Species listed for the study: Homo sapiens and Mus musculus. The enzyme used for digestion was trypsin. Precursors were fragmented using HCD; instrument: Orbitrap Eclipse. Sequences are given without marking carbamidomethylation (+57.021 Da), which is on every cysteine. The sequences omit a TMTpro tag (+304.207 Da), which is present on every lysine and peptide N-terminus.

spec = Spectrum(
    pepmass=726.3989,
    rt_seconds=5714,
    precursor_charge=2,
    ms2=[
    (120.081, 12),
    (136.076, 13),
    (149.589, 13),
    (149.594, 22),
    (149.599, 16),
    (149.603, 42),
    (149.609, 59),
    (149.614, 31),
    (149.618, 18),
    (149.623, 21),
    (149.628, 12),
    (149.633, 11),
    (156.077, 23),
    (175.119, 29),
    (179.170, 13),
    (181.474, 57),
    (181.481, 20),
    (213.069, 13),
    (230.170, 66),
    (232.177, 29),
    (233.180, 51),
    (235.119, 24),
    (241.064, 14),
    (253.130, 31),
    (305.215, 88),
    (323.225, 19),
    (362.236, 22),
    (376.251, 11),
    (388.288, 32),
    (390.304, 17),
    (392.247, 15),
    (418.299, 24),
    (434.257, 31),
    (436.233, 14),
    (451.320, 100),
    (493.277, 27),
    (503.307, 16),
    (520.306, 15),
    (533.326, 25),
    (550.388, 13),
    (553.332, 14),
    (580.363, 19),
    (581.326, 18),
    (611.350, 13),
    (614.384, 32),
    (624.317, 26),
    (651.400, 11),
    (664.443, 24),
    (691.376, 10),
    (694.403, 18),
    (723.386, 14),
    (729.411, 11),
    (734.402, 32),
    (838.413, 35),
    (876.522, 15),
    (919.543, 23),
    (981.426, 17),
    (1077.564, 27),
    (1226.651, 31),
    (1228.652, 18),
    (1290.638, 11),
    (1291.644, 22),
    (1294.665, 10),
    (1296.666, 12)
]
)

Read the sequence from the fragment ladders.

The precursor has m/z 726.3989 and charge 2+, which gives a neutral mass of 1450.783 Da.

y series, read from the C-terminus, starting from water plus a proton (19.018):
y1 451.320: +432.302 = K(+304.21)
y2 614.384: +163.064 = Y
y3 729.411: +115.027 = D
Gap between the last y ion and the whole peptide (MH+): 722.38 = residues left unassigned

From a start of one proton (1.007), the b ions read from the N-terminal end:
b1 362.236: +361.229 = G with the terminal +304.21
b2 493.277: +131.041 = M
b3 624.317: +131.040 = M
b4 723.386: +99.069 = V
b5 838.413: +115.027 = D
Subtracting water and the last b ion from MH+: 595.37 = a gap consistent with K(+304.21) + Y

The matched peptide reads GMMVDYK and has a calculated mass of 1450.781 Da.

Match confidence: high
Annotated peaks: 451.320 is y1; 614.384 is y2; 729.411 is y3; 362.236 is b1; 493.277 is b2; 624.317 is b3; 723.386 is b4; 838.413 is b5; 136.076 is Y immonium; 305.215 is cleaved tag